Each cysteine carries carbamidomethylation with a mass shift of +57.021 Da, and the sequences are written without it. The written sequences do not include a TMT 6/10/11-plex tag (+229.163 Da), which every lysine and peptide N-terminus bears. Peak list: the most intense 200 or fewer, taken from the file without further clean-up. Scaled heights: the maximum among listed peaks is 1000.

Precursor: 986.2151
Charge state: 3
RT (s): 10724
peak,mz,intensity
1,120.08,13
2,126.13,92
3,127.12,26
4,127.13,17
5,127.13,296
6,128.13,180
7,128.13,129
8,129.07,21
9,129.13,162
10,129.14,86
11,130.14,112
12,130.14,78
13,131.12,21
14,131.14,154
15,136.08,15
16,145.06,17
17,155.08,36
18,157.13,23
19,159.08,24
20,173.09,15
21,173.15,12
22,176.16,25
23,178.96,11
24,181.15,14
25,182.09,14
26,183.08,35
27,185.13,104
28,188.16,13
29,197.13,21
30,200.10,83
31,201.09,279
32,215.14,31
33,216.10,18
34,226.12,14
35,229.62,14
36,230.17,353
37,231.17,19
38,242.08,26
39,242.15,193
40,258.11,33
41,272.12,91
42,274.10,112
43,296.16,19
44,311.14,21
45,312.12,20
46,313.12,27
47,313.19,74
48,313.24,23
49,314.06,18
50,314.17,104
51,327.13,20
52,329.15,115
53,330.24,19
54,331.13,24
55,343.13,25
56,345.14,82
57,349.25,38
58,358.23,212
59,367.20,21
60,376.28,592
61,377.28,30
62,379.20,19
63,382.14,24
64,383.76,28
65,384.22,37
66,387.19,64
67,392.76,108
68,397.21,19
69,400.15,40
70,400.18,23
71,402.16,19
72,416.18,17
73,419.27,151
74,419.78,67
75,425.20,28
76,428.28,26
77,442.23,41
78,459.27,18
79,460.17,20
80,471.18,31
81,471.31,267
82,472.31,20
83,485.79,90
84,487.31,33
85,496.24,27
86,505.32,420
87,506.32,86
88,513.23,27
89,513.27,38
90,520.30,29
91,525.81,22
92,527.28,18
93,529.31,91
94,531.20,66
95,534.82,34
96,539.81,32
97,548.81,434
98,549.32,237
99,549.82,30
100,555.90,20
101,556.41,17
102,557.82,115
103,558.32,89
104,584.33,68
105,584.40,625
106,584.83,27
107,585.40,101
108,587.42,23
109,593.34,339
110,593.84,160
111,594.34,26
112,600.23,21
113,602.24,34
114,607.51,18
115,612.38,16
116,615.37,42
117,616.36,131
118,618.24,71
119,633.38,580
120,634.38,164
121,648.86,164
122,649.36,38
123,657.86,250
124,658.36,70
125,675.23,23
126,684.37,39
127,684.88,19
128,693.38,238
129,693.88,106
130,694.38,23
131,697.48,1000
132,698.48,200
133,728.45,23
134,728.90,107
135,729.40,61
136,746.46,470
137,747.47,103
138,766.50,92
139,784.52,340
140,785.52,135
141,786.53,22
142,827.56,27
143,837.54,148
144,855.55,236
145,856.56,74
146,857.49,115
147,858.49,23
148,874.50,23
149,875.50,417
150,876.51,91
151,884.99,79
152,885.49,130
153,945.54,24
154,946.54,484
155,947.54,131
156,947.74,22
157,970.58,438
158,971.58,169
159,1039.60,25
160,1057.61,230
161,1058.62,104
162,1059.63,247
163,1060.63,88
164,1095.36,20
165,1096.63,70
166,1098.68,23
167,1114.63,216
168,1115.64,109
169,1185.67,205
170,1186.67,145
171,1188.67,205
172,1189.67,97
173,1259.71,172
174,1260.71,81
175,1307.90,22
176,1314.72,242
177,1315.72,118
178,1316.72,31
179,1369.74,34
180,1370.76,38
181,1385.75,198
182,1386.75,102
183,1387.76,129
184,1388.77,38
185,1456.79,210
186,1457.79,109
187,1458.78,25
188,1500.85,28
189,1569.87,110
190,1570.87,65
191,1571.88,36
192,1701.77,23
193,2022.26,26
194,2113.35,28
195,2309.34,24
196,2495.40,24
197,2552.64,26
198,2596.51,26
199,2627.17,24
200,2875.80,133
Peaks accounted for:
126.13,reporter
127.12,reporter
127.13,reporter
127.13,reporter
128.13,reporter
128.13,reporter
129.07,GA internal
129.13,reporter
129.14,reporter
130.14,reporter
130.14,reporter
131.14,reporter
145.06,SG internal
157.13,AL-CO internal
159.08,SA internal
173.09,AE-CO internal
183.08,AE-H2O internal
185.13,AL internal
200.10,QA internal
201.09,AE internal
216.10,SGA internal
230.17,whole tag
231.17,whole tag isotope
242.15,LQ internal
258.11,QE internal
272.12,AEA internal
274.10,SAD internal
296.16,AEL-H2O internal
311.14,QAE-H2O internal
313.19,ALQ internal
314.17,AEL internal
329.15,QAE internal
330.24,a1
331.13,ADSG internal
345.14,SGAE internal
358.23,b1
376.28,y1
377.28,y1 isotope
384.22,AALQ internal
387.19,LSAD internal
442.23,LQAE internal
471.31,b2
472.31,b2 isotope
487.31,y2-H2O
505.32,y2
506.32,y2 isotope
556.41,a3
584.40,b3
585.40,b3 isotope
615.37,y3-H2O
616.36,y3-NH3
633.38,y3
634.38,y3 isotope
697.48,b4
698.48,b4 isotope
728.45,y4-H2O
746.46,y4
747.47,y4 isotope
766.50,b5-H2O
784.52,b5
785.52,b5 isotope
827.56,a6
837.54,b6-H2O
855.55,b6
856.56,b6 isotope
857.49,y5-H2O
875.50,y5
876.51,y5 isotope
946.54,y6
947.54,y6 isotope
970.58,b7
971.58,b7 isotope
1039.60,b8-H2O
1057.61,b8
1058.62,b8 isotope
1059.63,y7
1060.63,y7 isotope
1096.63,b9-H2O
1114.63,b9
1115.64,b9 isotope
1185.67,b10
1186.67,b10 isotope
1188.67,y8
1189.67,y8 isotope
1259.71,y9
1260.71,y9 isotope
1314.72,b11
1315.72,b11 isotope
1316.72,b11 2nd isotope
1369.74,y10-H2O
1370.76,y10-H2O isotope
1385.75,b12
1386.75,b12 isotope
1387.76,y10
1388.77,y10 isotope
1456.79,b13
1457.79,b13 isotope
1500.85,y11
1569.87,b14
1570.87,b14 isotope
1571.88,b14 2nd isotope
Possible identities:
  QLLLSADSGAEAALQAELAEIQEK: 0.99
Modifications: only the fixed ones | Bond coverage: 23 of 23 | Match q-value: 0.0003 | Protein: Nesprin-1 (SYNE1, Q8NF91) | Position in protein: 7630-7653 | Measured neutral mass: 2955.623 Da | Residues the ladder does not order: none

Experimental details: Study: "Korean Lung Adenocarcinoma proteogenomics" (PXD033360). Sample: Homo sapiens. The protein sample was treated with trypsin for digestion. Fragment spectra were generated by HCD and measured on Q Exactive.